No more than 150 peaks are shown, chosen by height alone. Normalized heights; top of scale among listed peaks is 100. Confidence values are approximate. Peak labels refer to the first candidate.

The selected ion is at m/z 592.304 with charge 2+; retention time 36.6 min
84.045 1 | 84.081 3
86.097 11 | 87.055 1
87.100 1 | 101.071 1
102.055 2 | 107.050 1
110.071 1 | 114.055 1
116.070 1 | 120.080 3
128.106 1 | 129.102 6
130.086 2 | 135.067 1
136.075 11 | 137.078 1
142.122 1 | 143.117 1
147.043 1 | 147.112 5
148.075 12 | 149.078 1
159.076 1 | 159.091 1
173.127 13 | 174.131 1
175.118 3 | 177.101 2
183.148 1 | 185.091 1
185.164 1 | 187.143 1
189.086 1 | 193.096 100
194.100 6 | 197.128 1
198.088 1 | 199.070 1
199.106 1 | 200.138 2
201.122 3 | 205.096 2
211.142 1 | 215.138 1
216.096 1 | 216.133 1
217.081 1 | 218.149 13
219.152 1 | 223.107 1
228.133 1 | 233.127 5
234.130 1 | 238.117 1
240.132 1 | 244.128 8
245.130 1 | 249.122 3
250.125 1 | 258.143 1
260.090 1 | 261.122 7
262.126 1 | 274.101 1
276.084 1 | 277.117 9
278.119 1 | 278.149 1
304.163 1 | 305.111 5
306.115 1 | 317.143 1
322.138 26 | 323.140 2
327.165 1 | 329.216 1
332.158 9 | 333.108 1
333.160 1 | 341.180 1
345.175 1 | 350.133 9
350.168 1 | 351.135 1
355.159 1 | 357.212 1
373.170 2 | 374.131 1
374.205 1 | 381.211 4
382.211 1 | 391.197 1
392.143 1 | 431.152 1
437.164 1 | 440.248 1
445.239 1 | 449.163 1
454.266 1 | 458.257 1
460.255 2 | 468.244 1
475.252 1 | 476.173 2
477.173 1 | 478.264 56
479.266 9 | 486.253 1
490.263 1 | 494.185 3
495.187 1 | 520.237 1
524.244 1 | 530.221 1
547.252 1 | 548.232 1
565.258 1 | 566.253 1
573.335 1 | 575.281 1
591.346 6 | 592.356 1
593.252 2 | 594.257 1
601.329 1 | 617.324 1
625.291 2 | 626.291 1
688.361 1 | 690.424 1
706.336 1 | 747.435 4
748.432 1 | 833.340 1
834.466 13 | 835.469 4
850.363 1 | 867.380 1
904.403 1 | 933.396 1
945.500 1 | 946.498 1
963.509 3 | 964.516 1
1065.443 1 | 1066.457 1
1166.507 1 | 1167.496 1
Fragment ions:
| m/z | ion |
|---|---|
| 147.112 | y1 +K |
| 218.149 | y2 +A |
| 381.211 | y3 +Y |
| 478.264 | y4 +P |
| 747.435 | y7 +GVI |
| 834.466 | y8 +S |
| 963.509 | y9 +E |
| 350.133 | b2 +[Carbamidomethyl]-YE |
| 437.164 | b3 +S |
| 494.185 | b4 +G |
| 706.336 | b6 +VI |
| 129.102 | y1-18 |
| 130.086 | y1-17 |
| 200.138 | y2-18 |
| 201.122 | y2-17 |
| 460.255 | y4-18 |
| 945.500 | y9-18 |
| 476.173 | b4-18 |
| 193.096 | a1 |
| 322.138 | a2 |
| 183.148 | IP-28 internal |
| 189.086 | ES-28 internal |
| 199.070 | ES-18 internal |
| 211.142 | IP internal |
| 217.081 | ES internal |
| 233.127 | PY-28 internal |
| 244.128 | SGV internal |
| 261.122 | PY internal |
| 274.101 | ESG internal |
| 332.158 | PYA internal |
| 357.212 | SGVI internal |
| 373.170 | ESGV internal |
| 374.205 | IPY internal |
| 445.239 | IPYA internal |
| 84.045 | Imm-E-18 |
| 84.081 | Imm-K-17 |
| 86.097 | Imm-L/I |
| 102.055 | Imm-E |
| 136.075 | Imm-Y |
| 87.100 | Imm-L/I 13C |
| 137.078 | Imm-Y 13C |
| 194.100 | a1 13C |
| 219.152 | y2 13C |
| 234.130 | PY-28 internal 13C |
| 245.130 | SGV internal 13C |
| 262.126 | PY internal 13C |
| 323.140 | a2 13C |
| 333.160 | PYA internal 13C |
| 351.135 | b2 13C |
| 382.211 | y3 13C |
| 477.173 | b4-18 13C |
| 479.266 | y4 13C |
| 495.187 | b4 13C |
| 748.432 | y7 13C |
| 835.469 | y8 13C |
| 946.498 | y9-18 13C |
| 964.516 | y9 13C |
Top candidate: [Carbamidomethyl]-YESGVIPYAK
Probability: 0.90
Modifications: carbamidomethylation on the N-terminus; Intensity explained: 75%; Species: Phaeodactylum tricornutum; Order not shown by the fragments: V5-I6

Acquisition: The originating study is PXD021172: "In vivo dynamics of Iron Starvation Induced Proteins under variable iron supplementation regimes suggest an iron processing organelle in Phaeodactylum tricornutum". The sample derives from Phaeodactylum tricornutum. Conditions of this sample: material: cells. Proteins were digested with trypsin. The data come from Q Exactive Plus.